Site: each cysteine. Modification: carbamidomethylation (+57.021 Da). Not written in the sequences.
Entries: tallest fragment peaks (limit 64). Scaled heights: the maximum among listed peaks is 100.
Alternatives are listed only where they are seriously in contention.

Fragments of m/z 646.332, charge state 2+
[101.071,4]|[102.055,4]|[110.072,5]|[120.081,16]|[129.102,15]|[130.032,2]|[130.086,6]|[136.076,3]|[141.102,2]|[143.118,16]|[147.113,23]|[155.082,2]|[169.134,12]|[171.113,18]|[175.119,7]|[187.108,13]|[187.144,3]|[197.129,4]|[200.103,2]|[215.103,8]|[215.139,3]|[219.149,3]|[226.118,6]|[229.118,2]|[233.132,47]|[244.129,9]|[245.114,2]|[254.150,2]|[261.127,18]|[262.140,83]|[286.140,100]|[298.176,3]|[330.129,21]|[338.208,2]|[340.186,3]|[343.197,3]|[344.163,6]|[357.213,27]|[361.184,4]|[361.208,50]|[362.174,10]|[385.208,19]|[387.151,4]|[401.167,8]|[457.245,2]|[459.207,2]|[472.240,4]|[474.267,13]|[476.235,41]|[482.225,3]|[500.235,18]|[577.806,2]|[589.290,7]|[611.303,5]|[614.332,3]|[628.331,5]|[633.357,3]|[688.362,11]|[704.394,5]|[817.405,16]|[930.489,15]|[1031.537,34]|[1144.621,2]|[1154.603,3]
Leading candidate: M[Oxidation]ITLEVDLGER
Chance of being right: 0.99
Other candidates: n/a
Modifications: oxidation on M1; Chemical formula: C54H94N14O20S; Monoisotopic mass: 1290.6490 Da; Matched intensity: 41%; Protein match: 3-dehydroquinate synthase (aroB, Q0K669); Location: 1-11; Neutral mass: 1290.649 Da
Explained peaks:
mz,ion
102.055,imm E
175.119,y1
197.129,b2-CH4SO
233.132,a2
261.127,b2
286.140,internal DLG
298.176,b3-CH4SO
344.163,b3-H2O
361.184,y3
362.174,b3
385.208,internal VDLG
457.245,b4-H2O
474.267,y4
589.290,y5
614.332,parent-CH4SO 2+
688.362,y6
817.405,y7
930.489,y8
1031.537,y9
1144.621,y10

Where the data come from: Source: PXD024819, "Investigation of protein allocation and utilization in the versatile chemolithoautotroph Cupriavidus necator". Biological source: Cupriavidus necator H16. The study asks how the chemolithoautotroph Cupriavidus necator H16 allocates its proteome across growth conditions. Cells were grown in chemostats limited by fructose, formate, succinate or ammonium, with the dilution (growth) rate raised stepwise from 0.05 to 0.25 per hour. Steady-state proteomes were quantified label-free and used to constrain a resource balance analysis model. The sample: strain: H16 (DSM 428); genome: GCA_000009285.2; material: whole cells; setting: chemostat steady state; medium: minimal medium, ammonium limitation (fructose carbon source); dilution rate: 0.20 per hour. Digested with trypsin. These are HCD spectra acquired on Q Exactive HF.